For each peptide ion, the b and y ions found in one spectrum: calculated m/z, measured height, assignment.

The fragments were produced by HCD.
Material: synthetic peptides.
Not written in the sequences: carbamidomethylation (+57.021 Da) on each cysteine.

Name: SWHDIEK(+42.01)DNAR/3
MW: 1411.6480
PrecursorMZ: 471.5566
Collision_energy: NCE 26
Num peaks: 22
175.119 7 y1
238.117 2 y4^2
246.156 14 y2
263.606 5 b4^2
274.119 3 b2
323.169 23 y5^2
360.199 38 y3
384.669 4 b6^2
387.691 3 y6^2
411.178 9 b3
469.722 9 b7^2
475.226 100 y4
526.204 40 b4
570.276 13 y9^2
639.289 27 b5
645.331 42 y5
663.315 4 y10^2
768.331 28 b6
774.374 8 y6
887.458 2 y7
938.437 2 b7
1002.485 1 y8

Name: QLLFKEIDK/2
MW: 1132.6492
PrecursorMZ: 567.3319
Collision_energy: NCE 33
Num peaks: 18
147.113 58 y1
242.150 41 b2
262.140 69 y2
316.684 2 y5^2
355.234 22 b3
375.224 35 y3
390.219 19 y6^2
446.761 22 y7^2
494.279 7 b8^2
503.303 12 y8^2
504.266 55 y4
632.361 72 y5
759.440 4 b6
779.430 95 y6
872.524 3 b7
892.514 100 y7
987.551 7 b8
1005.598 12 y8

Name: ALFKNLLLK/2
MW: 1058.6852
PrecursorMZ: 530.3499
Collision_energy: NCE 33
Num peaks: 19
147.113 59 y1
185.128 36 b2
260.197 38 y2
332.197 4 b3
344.213 2 b6^2
364.755 9 y6^2
373.281 12 y3
438.289 72 y7^2
460.292 3 b4
486.365 8 y4
494.831 27 y8^2
574.335 10 b5
600.408 44 y5
687.419 38 b6
728.503 57 y6
800.503 31 b7
875.571 100 y7
913.587 8 b8
988.655 4 y8

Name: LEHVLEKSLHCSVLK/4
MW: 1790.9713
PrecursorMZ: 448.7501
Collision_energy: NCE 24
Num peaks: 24
147.113 17 y1
243.134 15 b2
260.197 4 y2
303.668 4 y5^2
372.197 3 y6^2
380.193 8 b3
396.224 4 b10^3
446.297 4 y4
449.568 4 b11^3
472.255 14 y8^2
478.578 2 b12^3
479.261 11 b4
511.601 8 b13^3
517.289 100 y13^3
536.303 8 y9^2
560.303 50 y14^3
592.345 4 b5
593.833 4 b10^2
600.824 16 y10^2
606.328 17 y5
657.366 13 y11^2
706.900 14 y12^2
717.364 4 b12^2
766.898 10 b13^2

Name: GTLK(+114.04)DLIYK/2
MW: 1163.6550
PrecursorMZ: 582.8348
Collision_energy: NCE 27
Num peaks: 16
147.113 56 y1
159.076 15 b2
310.176 81 y2
423.260 22 y3
447.258 11 y6^2
503.800 100 y7^2
514.298 17 b4
536.344 24 y4
554.324 47 y8^2
629.325 7 b5
651.371 61 y5
742.409 15 b6
855.493 36 b7
893.509 87 y6
1006.593 41 y7
1018.557 23 b8

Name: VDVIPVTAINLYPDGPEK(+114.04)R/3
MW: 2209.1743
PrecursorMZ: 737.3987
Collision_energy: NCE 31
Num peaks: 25
175.119 4 y1
215.103 27 b2
314.171 91 b3
350.690 1 y5^2
417.257 5 y2
427.255 10 b4
456.730 21 y7^2
538.262 4 y8^2
643.352 4 y4
700.374 40 y5
794.410 3 y13^2
795.461 3 b8
815.401 8 y6
892.471 38 y15^2
908.545 1 b9
912.453 100 y7
949.013 4 y16^2
1022.588 3 b10
1075.517 29 y8
1135.672 2 b11
1188.601 8 y9
1302.644 17 y10
1415.728 3 y11
1486.765 2 y12
1587.812 2 y13

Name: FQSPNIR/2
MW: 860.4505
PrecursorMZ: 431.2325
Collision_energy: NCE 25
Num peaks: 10
175.119 2 y1
250.153 4 y4^2
276.134 29 b2
293.669 1 y5^2
357.698 2 y6^2
363.166 5 b3
402.246 1 y3
499.299 26 y4
586.331 100 y5
714.389 8 y6

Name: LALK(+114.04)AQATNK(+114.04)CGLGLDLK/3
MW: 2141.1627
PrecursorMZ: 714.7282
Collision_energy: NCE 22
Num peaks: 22
147.113 3 y1
185.128 7 b2
260.197 6 y2
540.350 5 b4
545.329 3 y5
559.305 2 y9^2
611.388 2 b5
616.327 3 y10^2
634.359 4 b10^2
702.369 6 y12^2
714.375 100 b11^2
739.446 2 b6
766.398 3 y13^2
799.428 3 b13^2
801.917 12 y14^2
810.483 3 b7
875.466 7 y8
911.531 2 b8
922.986 9 y15^2
941.994 8 b16^2
979.528 14 y16^2
998.536 2 b17^2

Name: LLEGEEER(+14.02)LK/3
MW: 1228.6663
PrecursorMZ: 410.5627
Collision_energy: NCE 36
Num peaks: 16
147.113 23 y1
215.660 2 y3^2
227.175 16 b2
260.197 10 y2
280.182 2 y4^2
344.703 10 y5^2
409.224 6 y6^2
430.314 32 y3
437.735 30 y7^2
502.256 11 y8^2
558.798 2 y9^2
559.356 74 y4
688.399 75 y5
817.441 20 y6
874.463 100 y7
1003.505 26 y8